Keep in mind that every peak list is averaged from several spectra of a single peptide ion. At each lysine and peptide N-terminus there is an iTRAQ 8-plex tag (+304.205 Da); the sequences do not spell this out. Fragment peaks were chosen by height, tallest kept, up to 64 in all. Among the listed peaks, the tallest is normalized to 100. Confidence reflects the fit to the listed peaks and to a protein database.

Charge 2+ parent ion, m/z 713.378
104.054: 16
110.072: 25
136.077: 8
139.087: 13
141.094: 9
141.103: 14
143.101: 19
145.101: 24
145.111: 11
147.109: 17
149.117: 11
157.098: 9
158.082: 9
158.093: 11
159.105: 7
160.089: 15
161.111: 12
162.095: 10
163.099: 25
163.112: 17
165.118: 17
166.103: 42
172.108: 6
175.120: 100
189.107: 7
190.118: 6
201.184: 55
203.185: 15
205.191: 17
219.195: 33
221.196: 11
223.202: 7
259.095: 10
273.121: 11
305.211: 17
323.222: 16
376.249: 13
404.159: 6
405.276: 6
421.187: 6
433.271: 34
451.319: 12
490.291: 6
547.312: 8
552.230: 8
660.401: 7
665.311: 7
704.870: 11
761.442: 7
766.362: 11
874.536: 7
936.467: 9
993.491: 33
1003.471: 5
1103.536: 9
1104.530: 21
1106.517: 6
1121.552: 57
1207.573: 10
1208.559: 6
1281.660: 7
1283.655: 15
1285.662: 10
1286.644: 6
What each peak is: 104.054 (immonium M) | 158.093 (y1-NH3) | 175.120 (y1) | 273.121 (y2-NH3) | 305.211 (cleaved tag) | 404.159 (y3-NH3) | 405.276 (a1) | 421.187 (y3) | 433.271 (b1) | 490.291 (b2) | 547.312 (b3) | 552.230 (y4) | 660.401 (b4) | 665.311 (y5) | 704.870 (p-NH3²⁺) | 761.442 (b5) | 766.362 (y6) | 874.536 (b6) | 936.467 (y8) | 993.491 (y9)
Suggested sequence: QGGITLMMDR
Confidence: almost certain, 99%
PTMs: only the fixed ones; Formula: C52[13C]7H104N17[15N]O18S2; Theoretical neutral mass: 1424.7423 Da; Explained intensity: 32%; Backbone bonds with an ion: 8 of 9; Stretches of unproven order: M8-D9

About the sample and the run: The sample was obtained from Escherichia coli. Tandem mass spectra were obtained by HCD.